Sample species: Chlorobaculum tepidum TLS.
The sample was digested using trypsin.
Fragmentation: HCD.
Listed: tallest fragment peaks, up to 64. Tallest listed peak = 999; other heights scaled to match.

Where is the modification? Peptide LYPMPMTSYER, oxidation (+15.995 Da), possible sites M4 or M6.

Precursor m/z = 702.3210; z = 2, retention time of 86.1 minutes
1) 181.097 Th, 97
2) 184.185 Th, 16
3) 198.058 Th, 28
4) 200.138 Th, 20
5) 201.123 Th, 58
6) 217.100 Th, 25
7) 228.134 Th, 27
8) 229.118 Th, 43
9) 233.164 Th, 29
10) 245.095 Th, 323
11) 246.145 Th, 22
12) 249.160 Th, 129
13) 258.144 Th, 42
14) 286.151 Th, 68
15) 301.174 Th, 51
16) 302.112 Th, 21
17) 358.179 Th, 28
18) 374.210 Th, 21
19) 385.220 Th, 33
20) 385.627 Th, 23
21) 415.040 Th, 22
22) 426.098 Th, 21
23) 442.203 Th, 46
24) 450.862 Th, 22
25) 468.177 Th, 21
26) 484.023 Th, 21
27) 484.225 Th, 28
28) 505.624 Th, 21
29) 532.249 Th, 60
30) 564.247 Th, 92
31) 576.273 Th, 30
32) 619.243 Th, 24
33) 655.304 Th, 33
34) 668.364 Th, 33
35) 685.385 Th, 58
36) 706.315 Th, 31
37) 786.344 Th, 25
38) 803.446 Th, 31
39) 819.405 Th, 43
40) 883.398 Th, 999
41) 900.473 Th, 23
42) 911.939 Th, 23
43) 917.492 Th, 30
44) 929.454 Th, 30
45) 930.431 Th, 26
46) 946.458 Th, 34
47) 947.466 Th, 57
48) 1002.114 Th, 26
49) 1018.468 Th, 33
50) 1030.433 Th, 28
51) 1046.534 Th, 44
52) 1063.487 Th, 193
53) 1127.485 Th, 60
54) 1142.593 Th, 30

Result: site M4, LYPM[Oxidation]PMTSYER. y7++ at 442.203, y6+ at 786.344 and y7+ at 883.398 can be matched with the modification on M4, but not with it on M6.

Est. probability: 99%
Peaks accounted for: 655.304 -> y5+, 786.344 -> y6+ +M, 883.398 -> y7+ +P, 442.203 -> y7++, 1030.433 -> y8+ +M[Oxidation], 1127.485 -> y9+ +P, 564.247 -> y9++, 374.210 -> b3+ +LYP, 286.151 -> y2-H2O+, 1063.487 -> y9-CH4SO+, 532.249 -> y9-CH4SO++, 249.160 -> a2+, 217.100 -> internal-PM[Oxidation]-CO, 245.095 -> internal-PM[Oxidation]